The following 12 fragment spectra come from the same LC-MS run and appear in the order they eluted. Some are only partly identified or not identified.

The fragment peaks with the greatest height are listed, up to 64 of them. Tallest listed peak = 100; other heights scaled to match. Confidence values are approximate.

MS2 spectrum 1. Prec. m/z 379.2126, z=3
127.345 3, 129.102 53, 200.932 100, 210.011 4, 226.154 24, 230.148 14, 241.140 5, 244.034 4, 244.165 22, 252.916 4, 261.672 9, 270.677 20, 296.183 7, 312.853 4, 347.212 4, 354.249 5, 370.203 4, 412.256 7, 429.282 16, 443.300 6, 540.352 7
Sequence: KATKS(ph)PAKPK 85%
Formula: C47H87N14O16P | Explained intensity: 50% | Source protein: Histone H1.5 (H1-5, P16401) | Protein positions: 185-194 | Measured neutral mass: 1134.616 Da
Identified fragments: 129.102 y1-H2O, 226.154 y2-H2O, 244.165 y2, 270.677 y5(2+), 354.249 y3-H2O, 412.256 b4-NH3, 429.282 b4, 443.300 y4, 540.352 y5

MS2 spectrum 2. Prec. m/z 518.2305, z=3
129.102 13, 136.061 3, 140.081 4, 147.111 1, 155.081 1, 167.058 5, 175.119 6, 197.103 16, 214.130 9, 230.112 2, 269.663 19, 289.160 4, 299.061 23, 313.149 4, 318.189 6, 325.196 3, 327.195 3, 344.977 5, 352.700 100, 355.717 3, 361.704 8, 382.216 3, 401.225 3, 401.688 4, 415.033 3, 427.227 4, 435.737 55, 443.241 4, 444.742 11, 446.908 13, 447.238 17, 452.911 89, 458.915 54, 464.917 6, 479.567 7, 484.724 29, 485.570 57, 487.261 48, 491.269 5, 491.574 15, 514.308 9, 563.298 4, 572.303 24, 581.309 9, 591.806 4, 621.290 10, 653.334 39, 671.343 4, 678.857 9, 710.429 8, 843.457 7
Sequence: GRPARPS(ph)PS(ph)PTGGR 99%
Formula: C57H99N23O24P2 | Explained intensity: 45% | Source protein: Centrosomal protein CCDC61 (CCDC61, Q9Y6R9) | Protein positions: 328-341 | Measured neutral mass: 1551.670 Da
Identified fragments: 175.119 y1, 197.103 b2-NH3, 214.130 b2, 269.663 b5(2+), 289.160 y3, 313.149 internal-PTGG, 318.189 b6(2+), 325.196 internal-RPA, 352.700 b7-H3PO4(2+), 382.216 b4, 401.225 b8-H3PO4(2+), 401.688 b7(2+), 484.724 b9-H3PO4(2+), 485.570 prec-H3PO4(3+), 487.261 y5, 621.290 y12-H3PO4(2+), 653.334 y7-H3PO4

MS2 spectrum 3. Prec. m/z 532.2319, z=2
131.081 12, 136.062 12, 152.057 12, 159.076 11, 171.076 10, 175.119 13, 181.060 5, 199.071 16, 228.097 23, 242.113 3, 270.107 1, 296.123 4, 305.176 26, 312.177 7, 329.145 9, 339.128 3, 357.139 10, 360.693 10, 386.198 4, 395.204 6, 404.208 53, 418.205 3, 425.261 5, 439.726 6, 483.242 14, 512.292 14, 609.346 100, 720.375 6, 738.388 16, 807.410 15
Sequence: SAS(ph)EPSLHR 99%
Formula: C40H67N14O18P | Explained intensity: 80% | Measured neutral mass: 1062.449 Da
Identified fragments: 131.081 a2, 159.076 b2, 175.119 y1, 228.097 b3-H3PO4, 305.176 y5(2+), 312.177 y2, 357.139 b4-H3PO4, 360.693 y6-H2O(2+), 404.208 y7-H3PO4(2+), 425.261 y3, 439.726 y8-H3PO4(2+), 483.242 prec-H3PO4(2+), 512.292 y4, 609.346 y5, 720.375 y6-H2O, 738.388 y6, 807.410 y7-H3PO4

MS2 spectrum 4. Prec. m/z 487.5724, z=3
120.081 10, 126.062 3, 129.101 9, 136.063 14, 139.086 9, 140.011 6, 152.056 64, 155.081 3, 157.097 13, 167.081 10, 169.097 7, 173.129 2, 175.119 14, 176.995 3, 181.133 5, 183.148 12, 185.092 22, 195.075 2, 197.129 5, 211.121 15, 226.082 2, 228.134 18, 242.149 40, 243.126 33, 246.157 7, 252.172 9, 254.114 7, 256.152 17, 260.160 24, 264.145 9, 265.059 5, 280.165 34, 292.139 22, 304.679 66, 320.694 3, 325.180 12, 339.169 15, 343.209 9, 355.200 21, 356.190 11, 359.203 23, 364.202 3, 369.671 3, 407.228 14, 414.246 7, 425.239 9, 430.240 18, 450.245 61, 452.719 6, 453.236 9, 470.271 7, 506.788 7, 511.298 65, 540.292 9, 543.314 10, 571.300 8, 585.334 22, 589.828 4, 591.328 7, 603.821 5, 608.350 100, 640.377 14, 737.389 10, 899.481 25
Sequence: SPS(ph)PLPGHPPAPAR 75%; or S(ph)PSPLPGHPPAPAR 25%
Source protein: Microtubule-associated serine/threonine-protein kinase 3 (MAST3, O60307) | Protein positions: 1201-1214 | Measured neutral mass: 1459.695 Da
Identified fragments, taking the likeliest candidate: 155.081 internal-PG, 157.097 a2, 167.081 b2-H2O, 169.097 internal-PA, 175.119 y1, 185.092 b2, 246.157 y2, 254.114 b3-H3PO4, 256.152 y5(2+), 265.059 internal-PS(ph), 292.139 internal-PGH, 304.679 y6(2+), 343.209 y3, 414.246 y4, 450.245 y9(2+), 506.788 y10(2+), 511.298 y5, 589.828 y12-H3PO4(2+), 591.328 y6-NH3, 608.350 y6, 899.481 y9

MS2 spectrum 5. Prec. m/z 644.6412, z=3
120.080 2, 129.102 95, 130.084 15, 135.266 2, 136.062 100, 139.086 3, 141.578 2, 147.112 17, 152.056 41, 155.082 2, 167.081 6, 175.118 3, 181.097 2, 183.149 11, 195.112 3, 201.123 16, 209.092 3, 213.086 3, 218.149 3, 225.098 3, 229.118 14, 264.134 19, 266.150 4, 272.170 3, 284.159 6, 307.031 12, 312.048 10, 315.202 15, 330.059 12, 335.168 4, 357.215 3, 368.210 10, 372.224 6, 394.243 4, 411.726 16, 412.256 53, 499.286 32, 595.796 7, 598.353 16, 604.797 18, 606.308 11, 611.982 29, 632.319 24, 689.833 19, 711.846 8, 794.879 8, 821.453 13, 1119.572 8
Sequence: KVEVDGSLS(ph)DSHVSPPAK 70%; or KVEVDGS(ph)LSDSHVSPPAK 20%; or KVEVDGSLSDS(ph)HVSPPAK 10%
Source protein: ATPase family AAA domain-containing protein 2B (ATAD2B, Q9ULI0) | Protein positions: 73-90 | Measured neutral mass: 1930.902 Da
Identified fragments, taking the likeliest candidate: 129.102 y1-H2O, 130.084 y1-NH3, 147.112 y1, 201.123 y2-NH3, 218.149 y2, 266.150 internal-PPA, 284.159 internal-VSP, 315.202 y3, 357.215 b3, 368.210 y7(2+), 394.243 y4-H2O, 411.726 y8(2+), 412.256 y4, 499.286 y5, 598.353 y6, 611.982 prec-H3PO4(3+), 632.319 y13-H3PO4(2+), 689.833 y14-H3PO4(2+), 711.846 b14-H3PO4(2+), 1119.572 y11-H3PO4

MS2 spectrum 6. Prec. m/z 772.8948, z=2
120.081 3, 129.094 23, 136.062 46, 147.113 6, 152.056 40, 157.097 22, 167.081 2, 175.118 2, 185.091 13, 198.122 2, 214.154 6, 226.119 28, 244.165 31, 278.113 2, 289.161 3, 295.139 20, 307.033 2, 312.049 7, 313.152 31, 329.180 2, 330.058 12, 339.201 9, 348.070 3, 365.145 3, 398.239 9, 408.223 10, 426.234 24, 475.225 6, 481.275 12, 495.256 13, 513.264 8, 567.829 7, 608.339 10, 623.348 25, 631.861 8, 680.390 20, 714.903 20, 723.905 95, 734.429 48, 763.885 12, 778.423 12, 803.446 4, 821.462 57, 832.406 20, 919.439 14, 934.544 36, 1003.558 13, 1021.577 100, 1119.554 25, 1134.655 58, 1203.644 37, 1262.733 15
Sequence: SPQLSLSPRPAS(ph)PK 99%
Formula: C64H110N19O23P | Explained intensity: 76% | Source protein: Protein Wiz (WIZ, O95785) | Protein positions: 1006-1019 | Measured neutral mass: 1543.775 Da
Identified fragments: 147.113 y1, 157.097 a2, 167.081 b2-H2O, 185.091 b2, 198.122 internal-PQ-CO, 226.119 internal-PQ, 244.165 y2, 295.139 b3-H2O, 313.152 b3, 329.180 internal-QLS, 339.201 internal-PQL, 398.239 a4, 408.223 b4-H2O, 426.234 b4, 481.275 y5-H3PO4, 495.256 b5-H2O, 513.264 b5, 567.829 y11-H3PO4(2+), 608.339 b6-H2O, 631.861 y12-H3PO4(2+), 680.390 y13-H3PO4(2+), 723.905 prec-H3PO4(2+), 734.429 y7-H3PO4, 763.885 prec-H2O(2+), 821.462 y8-H3PO4, 832.406 y7, 919.439 y8, 934.544 y9-H3PO4, 1021.577 y10-H3PO4, 1119.554 y10, 1134.655 y11-H3PO4, 1203.644 b12-H3PO4

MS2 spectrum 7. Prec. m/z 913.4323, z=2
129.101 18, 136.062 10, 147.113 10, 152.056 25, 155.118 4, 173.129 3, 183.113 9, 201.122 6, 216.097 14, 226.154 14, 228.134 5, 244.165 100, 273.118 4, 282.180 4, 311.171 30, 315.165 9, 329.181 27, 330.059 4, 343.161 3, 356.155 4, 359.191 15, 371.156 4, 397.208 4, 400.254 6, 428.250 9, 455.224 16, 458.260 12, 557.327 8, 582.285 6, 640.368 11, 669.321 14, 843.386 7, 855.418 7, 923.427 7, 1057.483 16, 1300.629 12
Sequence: LSQVSDSVSGQT(ph)VVDPK 85%; or LSQVSDSVS(ph)GQTVVDPK 5%; or LSQVSDS(ph)VSGQTVVDPK 5%
Formula: C73H125N20O32P | Explained intensity: 72% | Source protein: Pre-mRNA-processing factor 6 (PRPF6, O94906) | Protein positions: 255-271 | Measured neutral mass: 1824.850 Da
Identified fragments, taking the likeliest candidate: 129.101 y1-H2O, 147.113 y1, 173.129 a2, 183.113 b2-H2O, 201.122 b2, 216.097 internal-SQ, 226.154 y2-H2O, 228.134 internal-QV, 244.165 y2, 273.118 internal-SGQ, 311.171 b3-H2O, 315.165 internal-SQV, 329.181 b3, 359.191 y3, 400.254 a4, 428.250 b4, 458.260 y4, 557.327 y5, 640.368 y6-H3PO4, 923.427 y8, 1300.629 y13-H3PO4

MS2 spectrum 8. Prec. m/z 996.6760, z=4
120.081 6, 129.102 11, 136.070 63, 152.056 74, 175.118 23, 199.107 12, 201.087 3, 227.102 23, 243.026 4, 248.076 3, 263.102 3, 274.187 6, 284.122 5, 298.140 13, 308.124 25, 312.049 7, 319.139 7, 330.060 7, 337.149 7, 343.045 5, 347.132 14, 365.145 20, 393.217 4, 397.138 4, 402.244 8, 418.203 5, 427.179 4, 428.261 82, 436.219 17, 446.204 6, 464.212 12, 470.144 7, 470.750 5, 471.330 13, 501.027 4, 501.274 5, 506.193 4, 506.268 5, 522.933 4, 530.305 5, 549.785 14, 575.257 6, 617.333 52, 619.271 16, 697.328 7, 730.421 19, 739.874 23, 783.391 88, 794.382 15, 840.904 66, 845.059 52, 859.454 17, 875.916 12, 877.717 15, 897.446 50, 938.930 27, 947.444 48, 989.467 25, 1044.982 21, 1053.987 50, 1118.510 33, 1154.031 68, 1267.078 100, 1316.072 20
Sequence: GGSYVFQSDEGPEPEAEES(ph)DLDSGSVHSASGRPDGPVR 90%
Formula: C162H244N47O69P | Explained intensity: 61% | Source protein: Chromodomain-helicase-DNA-binding protein 3 (CHD3, Q12873) | Protein positions: 306-343 | Measured neutral mass: 3982.675 Da
Identified fragments: 120.081 immonium F, 175.118 y1, 199.107 internal-PE-CO, 201.087 internal-EA, 227.102 internal-PE, 274.187 y2, 284.122 internal-EGP, 298.140 internal-PEA, 308.124 internal-GSY, 337.149 a4, 347.132 b4-H2O, 365.145 b4, 427.179 internal-EPEA, 428.261 y4, 436.219 a5, 446.204 b5-H2O, 464.212 b5, 470.750 y9(2+), 506.268 y10(2+), 549.785 y11(2+), 739.874 y15(2+), 783.391 y16(2+), 840.904 y17(2+), 877.717 y25(3+), 897.446 y18(2+), 989.467 y20-H3PO4(2+), 1053.987 y21-H3PO4(2+), 1118.510 y22-H3PO4(2+), 1154.031 y23-H3PO4(2+), 1267.078 y25-H3PO4(2+), 1316.072 y25(2+)

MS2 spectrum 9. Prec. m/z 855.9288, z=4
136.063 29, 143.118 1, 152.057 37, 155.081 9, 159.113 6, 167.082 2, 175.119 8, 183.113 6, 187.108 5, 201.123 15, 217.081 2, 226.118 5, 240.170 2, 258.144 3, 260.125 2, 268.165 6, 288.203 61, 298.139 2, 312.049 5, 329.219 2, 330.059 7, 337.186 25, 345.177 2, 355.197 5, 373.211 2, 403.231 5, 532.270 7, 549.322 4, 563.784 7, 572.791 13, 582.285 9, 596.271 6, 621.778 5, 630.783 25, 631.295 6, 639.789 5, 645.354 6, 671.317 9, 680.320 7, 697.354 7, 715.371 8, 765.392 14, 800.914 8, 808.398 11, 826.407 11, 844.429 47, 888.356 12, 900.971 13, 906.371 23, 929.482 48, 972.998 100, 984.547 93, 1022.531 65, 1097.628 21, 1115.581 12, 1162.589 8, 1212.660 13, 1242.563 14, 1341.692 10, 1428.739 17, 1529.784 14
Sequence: EVS(ph)SRPSTPGLSVVSGISATSEDIPNKIEDLR 35%; or EVSS(ph)RPSTPGLSVVSGISATSEDIPNKIEDLR 25%; or EVSSRPST(ph)PGLSVVSGISATSEDIPNKIEDLR 25%; or EVSSRPS(ph)TPGLSVVSGISATSEDIPNKIEDLR 15%
Source protein: GTPase-activating protein and VPS9 domain-containing protein 1 (GAPVD1, Q14C86) | Protein positions: 755-786 | Measured neutral mass: 3419.686 Da
Identified fragments, taking the likeliest candidate: 155.081 internal-PG, 159.113 internal-SV-CO, 175.119 y1, 187.108 internal-SV, 201.123 a2, 217.081 internal-SE, 258.144 internal-GLS, 260.125 internal-SAT, 268.165 internal-PGL, 288.203 y2, 298.139 b3-H3PO4, 345.177 internal-SGIS, 355.197 internal-PGLS, 373.211 internal-SVVS, 403.231 y3, 532.270 y4, 549.322 y9(2+), 596.271 b11(2+), 630.783 b12-H2O(2+), 639.789 b12(2+), 645.354 y5, 680.320 b13-H2O(2+), 697.354 internal-PNKIED, 765.392 y13(2+), 800.914 y14(2+), 826.407 b8-H3PO4, 844.429 y15(2+), 900.971 y16(2+), 906.371 b8-H2O, 929.482 y17(2+), 972.998 y18(2+), 984.547 y8, 1022.531 y19(2+), 1097.628 y9, 1115.581 y21(2+), 1212.660 y10, 1341.692 y11, 1428.739 y12, 1529.784 y13

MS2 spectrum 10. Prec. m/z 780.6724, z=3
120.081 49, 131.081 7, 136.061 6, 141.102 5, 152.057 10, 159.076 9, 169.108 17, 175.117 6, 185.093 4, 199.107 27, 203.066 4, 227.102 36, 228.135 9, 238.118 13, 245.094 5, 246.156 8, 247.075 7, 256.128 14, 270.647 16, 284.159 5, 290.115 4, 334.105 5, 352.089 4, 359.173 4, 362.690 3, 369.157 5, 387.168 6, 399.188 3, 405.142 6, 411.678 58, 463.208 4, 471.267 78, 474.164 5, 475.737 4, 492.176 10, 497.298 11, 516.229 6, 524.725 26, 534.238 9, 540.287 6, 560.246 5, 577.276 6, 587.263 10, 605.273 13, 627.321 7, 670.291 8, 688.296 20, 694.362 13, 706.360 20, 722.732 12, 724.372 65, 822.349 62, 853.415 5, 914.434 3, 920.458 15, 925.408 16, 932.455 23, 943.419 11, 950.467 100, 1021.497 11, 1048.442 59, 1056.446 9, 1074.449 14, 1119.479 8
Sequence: SAMDSPVPASMFAPEPSS(ph)PGAAR 98%
Formula: C96H151N26O36PS2 | Explained intensity: 82% | Source protein: GTP-binding protein 1 (GTPBP1, O00178) | Protein positions: 8-30 | Measured neutral mass: 2338.995 Da
Identified fragments: 120.081 immonium F, 131.081 a2, 159.076 b2, 175.117 y1, 185.093 internal-SP, 199.107 internal-PE-CO, 203.066 internal-DS, 227.102 internal-PE, 238.118 internal-PAS-H2O, 246.156 y2, 247.075 internal-MD, 256.128 internal-PAS, 270.647 y6-H3PO4(2+), 284.159 internal-SPV, 290.115 b3, 334.105 internal-MDS, 352.089 internal-PSS(ph), 362.690 y8-H3PO4(2+), 387.168 internal-PASM, 399.188 internal-DSPV, 405.142 b4, 411.678 y8(2+), 471.267 y5, 474.164 b5-H2O, 475.737 y10-H3PO4(2+), 492.176 b5, 524.725 y10(2+), 534.238 internal-PASMF, 540.287 y6-H3PO4, 560.246 y11(2+), 605.273 internal-PASMFA, 627.321 y7-H3PO4, 670.291 b7-H2O, 688.296 b7, 724.372 y8-H3PO4, 822.349 y8, 853.415 y9-H3PO4, 925.408 b10-H2O, 943.419 b10, 950.467 y10-H3PO4, 1021.497 y11-H3PO4, 1048.442 y10, 1056.446 b11-H2O, 1074.449 b11, 1119.479 y11

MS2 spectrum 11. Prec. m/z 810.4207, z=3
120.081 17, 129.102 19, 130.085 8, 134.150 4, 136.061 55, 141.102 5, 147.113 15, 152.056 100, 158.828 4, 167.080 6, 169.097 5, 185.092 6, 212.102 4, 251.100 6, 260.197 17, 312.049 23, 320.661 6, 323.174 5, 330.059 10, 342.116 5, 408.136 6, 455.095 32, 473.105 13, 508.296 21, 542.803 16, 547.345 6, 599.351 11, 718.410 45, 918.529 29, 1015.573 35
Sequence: KPAFNLSAFGTLS(ph)PSLGNSSILK 80%
Measured neutral mass: 2428.240 Da
Identified fragments: 120.081 immonium F, 129.102 y1-H2O, 130.085 y1-NH3, 141.102 internal-PA-CO, 147.113 y1, 167.080 internal-PS-H2O, 169.097 internal-PA, 185.092 internal-PS, 260.197 y2, 508.296 y10(2+), 542.803 y11-H3PO4(2+), 547.345 y5, 599.351 y12-H3PO4(2+), 718.410 y7, 918.529 y9, 1015.573 y10

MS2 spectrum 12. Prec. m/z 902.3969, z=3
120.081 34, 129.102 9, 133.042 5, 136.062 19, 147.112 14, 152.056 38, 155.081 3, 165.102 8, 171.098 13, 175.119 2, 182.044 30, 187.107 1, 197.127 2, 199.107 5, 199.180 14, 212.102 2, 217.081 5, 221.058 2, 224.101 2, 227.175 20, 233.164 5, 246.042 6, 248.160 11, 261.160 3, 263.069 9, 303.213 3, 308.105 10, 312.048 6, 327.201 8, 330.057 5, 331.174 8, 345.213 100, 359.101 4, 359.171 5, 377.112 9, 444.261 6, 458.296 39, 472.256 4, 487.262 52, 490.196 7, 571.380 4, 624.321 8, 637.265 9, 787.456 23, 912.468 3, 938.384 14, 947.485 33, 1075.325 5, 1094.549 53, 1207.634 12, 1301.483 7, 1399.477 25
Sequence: IIVTDS(ph)DDDDDDVIFC(cam)SEILPTK 50%; or IIVT(ph)DSDDDDDDVIFC(cam)SEILPTK 45%
Source protein: Transcriptional regulator Kaiso (ZBTB33, Q86T24) | Protein positions: 183-205 | Measured neutral mass: 2704.169 Da
Identified fragments, taking the likeliest candidate: 120.081 immonium F, 129.102 y1-H2O, 133.042 immonium C(cam), 147.112 y1, 199.107 internal-PT, 199.180 a2, 217.081 internal-TD, 227.175 b2, 233.164 internal-IF-CO, 248.160 y2, 261.160 internal-IF, 308.105 internal-FC(cam), 327.201 y3-H2O, 345.213 y3, 359.101 internal-C(cam)SE-H2O, 377.112 internal-C(cam)SE, 458.296 y4, 490.196 internal-C(cam)SEI, 571.380 y5, 787.456 y7, 947.485 y8, 1094.549 y9, 1207.634 y10, 1399.477 b12

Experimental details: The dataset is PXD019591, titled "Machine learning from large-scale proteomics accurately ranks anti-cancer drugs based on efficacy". In terms of species, the sample is from Homo sapiens. Conditions of this sample: material: cancer cell line. Digestion of the proteins employed trypsin. Acquisition was done on Q Exactive Plus.